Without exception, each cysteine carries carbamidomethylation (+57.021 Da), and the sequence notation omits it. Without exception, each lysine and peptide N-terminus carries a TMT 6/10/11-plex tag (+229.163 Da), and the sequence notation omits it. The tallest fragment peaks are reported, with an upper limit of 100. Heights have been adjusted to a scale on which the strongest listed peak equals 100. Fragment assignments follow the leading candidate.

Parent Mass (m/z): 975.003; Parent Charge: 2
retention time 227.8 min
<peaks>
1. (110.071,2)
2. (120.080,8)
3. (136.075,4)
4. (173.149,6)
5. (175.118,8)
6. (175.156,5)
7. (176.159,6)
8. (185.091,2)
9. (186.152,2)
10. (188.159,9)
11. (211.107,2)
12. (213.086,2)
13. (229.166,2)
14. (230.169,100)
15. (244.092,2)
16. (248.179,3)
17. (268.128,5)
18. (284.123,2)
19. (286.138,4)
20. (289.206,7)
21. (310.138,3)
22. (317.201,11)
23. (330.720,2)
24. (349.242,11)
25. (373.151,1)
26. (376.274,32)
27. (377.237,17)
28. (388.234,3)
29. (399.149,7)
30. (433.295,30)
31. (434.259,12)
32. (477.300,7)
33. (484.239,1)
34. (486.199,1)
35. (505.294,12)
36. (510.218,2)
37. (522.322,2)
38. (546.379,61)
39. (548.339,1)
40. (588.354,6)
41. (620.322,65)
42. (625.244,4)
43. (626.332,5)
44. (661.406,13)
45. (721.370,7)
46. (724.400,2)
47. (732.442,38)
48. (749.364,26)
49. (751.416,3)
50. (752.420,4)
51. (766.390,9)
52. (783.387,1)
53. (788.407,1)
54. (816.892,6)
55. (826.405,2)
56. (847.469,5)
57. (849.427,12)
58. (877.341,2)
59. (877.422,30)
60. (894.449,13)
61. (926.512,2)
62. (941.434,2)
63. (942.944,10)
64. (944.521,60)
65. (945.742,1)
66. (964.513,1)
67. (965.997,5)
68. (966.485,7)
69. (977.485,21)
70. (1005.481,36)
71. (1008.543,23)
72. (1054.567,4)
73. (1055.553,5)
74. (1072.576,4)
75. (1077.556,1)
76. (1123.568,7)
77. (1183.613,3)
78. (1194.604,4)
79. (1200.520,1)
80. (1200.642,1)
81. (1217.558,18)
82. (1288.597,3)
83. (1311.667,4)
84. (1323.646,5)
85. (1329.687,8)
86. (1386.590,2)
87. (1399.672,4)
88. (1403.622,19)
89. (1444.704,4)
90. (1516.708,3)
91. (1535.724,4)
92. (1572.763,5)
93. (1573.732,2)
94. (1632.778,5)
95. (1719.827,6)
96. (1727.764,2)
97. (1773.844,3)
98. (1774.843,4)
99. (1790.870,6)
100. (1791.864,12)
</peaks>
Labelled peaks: y1 = 376.274, y2 = 433.295, y3 = 546.379, y4 = 661.406, y5 = 732.442, y6 = 847.469, y7 = 944.521, y8 = 1072.576, y9 = 1200.642, y10 = 1329.687, y11 = 1444.704, y13 = 1572.763, b1 = 377.237, b2 = 434.259, b3 = 505.294, b4 = 620.322, b5 = 749.364, b6 = 877.422, b7 = 1005.481, b9 = 1217.558, b10 = 1288.597, b11 = 1403.622, b12 = 1516.708, b13 = 1573.732, y7-H2O = 926.512, y8-H2O = 1054.567, y8-NH3 = 1055.553, y9-NH3 = 1183.613, y10-H2O = 1311.667, b11-NH3 = 1386.590, a1 = 349.242, a3 = 477.300, a5 = 721.370, a6 = 849.427, a7 = 977.485, prec-H2O 2+ = 965.997, prec-NH3 2+ = 966.485, internal PD-CO = 185.091, internal PD = 213.086, internal GAD = 244.092, internal PDA = 284.123, internal DLG = 286.138, internal PDAD = 399.149, Imm-F = 120.080, tag ion = 230.169
Likeliest peptide: FGADEQQPDADLGK 99%
Mods: only the fixed ones
Monoisotopic mass: 1947.9944 Da
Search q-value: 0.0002
Taxon: Chlamydomonas reinhardtii
Measured neutral mass: 1947.991 Da
Stretches of unproven order: none

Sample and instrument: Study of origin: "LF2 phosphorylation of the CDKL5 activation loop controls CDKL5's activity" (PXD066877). The analysed material came from Chlamydomonas reinhardtii. The sample: method: TMT 6-plex, Q Exactive Plus. Protease used: trypsin. Ions fragmented via HCD.